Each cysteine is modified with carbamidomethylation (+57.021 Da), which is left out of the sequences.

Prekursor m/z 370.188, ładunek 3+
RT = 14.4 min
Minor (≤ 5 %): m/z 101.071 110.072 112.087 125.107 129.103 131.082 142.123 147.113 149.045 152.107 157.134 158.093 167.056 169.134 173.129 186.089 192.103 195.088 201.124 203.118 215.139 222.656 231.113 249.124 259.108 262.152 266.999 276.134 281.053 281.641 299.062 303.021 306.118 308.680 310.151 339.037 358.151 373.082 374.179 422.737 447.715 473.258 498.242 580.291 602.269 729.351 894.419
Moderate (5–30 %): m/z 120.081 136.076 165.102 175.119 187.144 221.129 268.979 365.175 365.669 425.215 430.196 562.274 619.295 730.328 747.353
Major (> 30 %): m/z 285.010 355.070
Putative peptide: LTFQGHYSR (confidence 99%)
Intensity explained: 35% | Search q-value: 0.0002 | Protein match: Replicative DNA helicase (VC_0371, Q9KUY7) | Location: 448-456 | Species: Vibrio cholerae
Matched peaks: Imm-Q = 101.07, Imm-H = 110.07, Imm-R-NH3 = 112.09, Imm-F = 120.08, Imm-Y = 136.08, y1-NH3 = 158.09, y1 = 175.12, a2 = 187.14, b2 = 215.14, y2 = 262.15, y4^2+ = 281.64, y5^2+ = 310.15, GHY internal = 358.15, y6-H2O^2+ = 365.18, y6-NH3^2+ = 365.67, y6^2+ = 374.18, y3 = 425.22, y7^2+ = 447.72, y8^2+ = 498.24, y4 = 562.27, y5-NH3 = 602.27, y5 = 619.30, y6-H2O = 729.35, y6-NH3 = 730.33, y6 = 747.35, y7 = 894.42

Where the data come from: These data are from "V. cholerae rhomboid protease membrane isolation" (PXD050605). Sample from Vibrio cholerae O1 biovar El Tor str. N16961. Sample conditions: strain: N16961; material: membrane fraction; fraction: gel band 10. Peptides were generated by digestion with trypsin. Spectrometer: Orbitrap Fusion Lumos.